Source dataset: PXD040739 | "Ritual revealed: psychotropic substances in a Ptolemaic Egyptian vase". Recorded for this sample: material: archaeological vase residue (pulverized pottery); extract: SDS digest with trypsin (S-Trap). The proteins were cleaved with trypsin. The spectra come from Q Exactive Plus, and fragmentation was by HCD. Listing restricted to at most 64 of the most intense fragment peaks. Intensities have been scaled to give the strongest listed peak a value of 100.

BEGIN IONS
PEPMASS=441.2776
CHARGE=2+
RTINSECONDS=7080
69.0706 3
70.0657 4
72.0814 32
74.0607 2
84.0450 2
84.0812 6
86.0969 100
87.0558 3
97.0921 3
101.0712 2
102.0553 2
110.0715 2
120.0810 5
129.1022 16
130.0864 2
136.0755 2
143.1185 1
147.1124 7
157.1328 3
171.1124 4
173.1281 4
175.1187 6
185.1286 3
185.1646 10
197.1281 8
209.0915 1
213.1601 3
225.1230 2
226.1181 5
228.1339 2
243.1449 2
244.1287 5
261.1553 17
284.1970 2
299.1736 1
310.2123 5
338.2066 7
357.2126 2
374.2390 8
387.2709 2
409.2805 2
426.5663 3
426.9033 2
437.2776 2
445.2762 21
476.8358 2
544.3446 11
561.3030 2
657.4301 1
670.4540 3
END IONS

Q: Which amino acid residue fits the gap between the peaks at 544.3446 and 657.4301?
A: The gap amounts to 113.0855; the matching residue is leucine or isoleucine (L/I) at residue mass 113.0841.

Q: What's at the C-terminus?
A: The residue is lysine (K).

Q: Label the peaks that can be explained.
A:
147.11	y1+ +K
261.16	y2+ +N
374.24	y3+ +L
445.28	y4+ +A
544.34	y5+ +V
657.43	y6+ +I
225.12	b2+ +[-17.0265]-QL
338.21	b3+ +I
437.28	b4+ +V
129.10	y1-H2O+
130.09	y1-NH3+
243.14	y2-H2O+
244.13	y2-NH3+
357.21	y3-NH3+
84.05	a1+
197.13	a2+
310.21	a3+
409.28	a4+
143.12	internal-VA-CO
157.13	internal-AL-CO
171.11	internal-VA
185.13	internal-AL
185.16	internal-IV-CO
213.16	internal-IV
228.13	internal-LN
284.20	internal-IVA
299.17	internal-ALN
72.08	imm. V
84.08	imm. K-NH3
86.10	imm. L/I
87.06	imm. N
101.07	imm. Q

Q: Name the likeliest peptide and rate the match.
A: [-17.0265]-QLIVALNK (99%)